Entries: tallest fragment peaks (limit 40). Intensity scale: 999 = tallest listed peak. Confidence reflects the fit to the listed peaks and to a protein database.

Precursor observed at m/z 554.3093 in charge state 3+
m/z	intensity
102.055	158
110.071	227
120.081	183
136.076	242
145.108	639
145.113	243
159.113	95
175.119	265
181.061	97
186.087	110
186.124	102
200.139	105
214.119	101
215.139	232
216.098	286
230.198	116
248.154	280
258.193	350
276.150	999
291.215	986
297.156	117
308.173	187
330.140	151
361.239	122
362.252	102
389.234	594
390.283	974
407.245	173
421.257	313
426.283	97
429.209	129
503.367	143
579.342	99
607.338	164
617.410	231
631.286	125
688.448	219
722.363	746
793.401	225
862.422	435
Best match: SQNVMAAASIANIVK(itraq4) (0.99)
Explained intensity: 36%
Backbone bonds with an ion: 9 of 14
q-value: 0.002
Protein match: T-complex protein 1 subunit alpha (Tcp1, P11983)
Residues: 19-33
Protein's organism: Mus musculus
Observed mass: 1659.906 Da
Stretches of unproven order: S1-Q2, M5-A6, A7-I10
Ion assignments: whole tag (145.108), int(AAA) (214.119), b2 (216.098), y1 (291.215), b3 (330.140), y2 (390.283), b4 (429.209), y3 (503.367), y4 (617.410), b6 (631.286), y5 (688.448)

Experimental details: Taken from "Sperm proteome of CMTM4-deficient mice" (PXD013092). The biological material was derived from Mus musculus. Sample conditions: material: sperm; itraq mix: Cmtm4 knockout and wild type. The sample was digested using trypsin. The mass spectrometer used for acquisition was Q Exactive.